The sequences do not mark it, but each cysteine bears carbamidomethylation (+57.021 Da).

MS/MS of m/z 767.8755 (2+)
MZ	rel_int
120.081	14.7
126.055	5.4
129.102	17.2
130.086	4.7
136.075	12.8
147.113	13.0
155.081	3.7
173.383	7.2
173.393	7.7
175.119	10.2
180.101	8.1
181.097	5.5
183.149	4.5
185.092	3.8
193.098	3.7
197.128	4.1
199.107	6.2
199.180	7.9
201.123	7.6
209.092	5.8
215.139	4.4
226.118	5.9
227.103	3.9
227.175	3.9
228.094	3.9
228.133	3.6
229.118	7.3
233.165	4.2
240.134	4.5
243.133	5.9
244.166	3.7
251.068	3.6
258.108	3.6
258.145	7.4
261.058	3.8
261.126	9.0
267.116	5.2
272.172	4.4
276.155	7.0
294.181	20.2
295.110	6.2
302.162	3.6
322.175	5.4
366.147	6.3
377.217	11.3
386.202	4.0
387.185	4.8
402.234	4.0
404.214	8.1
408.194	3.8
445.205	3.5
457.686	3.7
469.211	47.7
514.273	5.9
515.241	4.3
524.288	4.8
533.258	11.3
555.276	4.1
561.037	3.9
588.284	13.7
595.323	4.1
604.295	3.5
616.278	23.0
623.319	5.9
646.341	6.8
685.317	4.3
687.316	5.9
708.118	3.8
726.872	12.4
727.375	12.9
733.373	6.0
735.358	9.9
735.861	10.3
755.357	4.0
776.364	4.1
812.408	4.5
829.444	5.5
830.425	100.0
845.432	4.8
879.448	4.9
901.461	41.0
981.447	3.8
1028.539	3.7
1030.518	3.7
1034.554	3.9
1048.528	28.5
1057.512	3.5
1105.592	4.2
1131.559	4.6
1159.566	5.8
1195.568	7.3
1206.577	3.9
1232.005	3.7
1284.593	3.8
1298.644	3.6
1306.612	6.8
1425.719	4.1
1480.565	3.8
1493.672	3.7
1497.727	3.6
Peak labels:
147.113 y1
276.155 y2
404.214 y3
533.258 y4
646.341 y5
733.373 y6
830.425 y7
901.461 y8
1048.528 y9
1195.568 y10
227.103 b2
129.102 y1-H2O
130.086 y1-NH3
258.145 y2-H2O
386.202 y3-H2O
387.185 y3-NH3
515.241 y4-H2O
812.408 y7-H2O
1030.518 y9-H2O
209.092 b2-H2O
322.175 b3-H2O
469.211 b4-H2O
616.278 b5-H2O
687.316 b6-H2O
199.107 a2
185.092 int. PS
201.123 int. SL
215.139 int. LE-CO
243.133 int. LE
258.108 int. EQ
261.126 int. IM(+15.99)
267.116 int. M(+15.99)F-CO
295.110 int. M(+15.99)F
366.147 int. M(+15.99)FA
408.194 int. IM(+15.99)F
555.276 int. PSLEQ
120.081 F immonium
Sequence: EPIM(+15.99)FAPSLEQEK (almost certain)
Modifications: oxidation on M4 | Calculated monoisotopic mass: 1533.7385 Da | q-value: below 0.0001 | Neutral mass: 1533.736 Da | Order not shown by the fragments: E1-P2

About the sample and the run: Experimental condition: organism: human gut microbiota; material: fecal microbes (stool). Proteolysis: trypsin. Mass spectrometer: Orbitrap Fusion. Fragmentation method: HCD.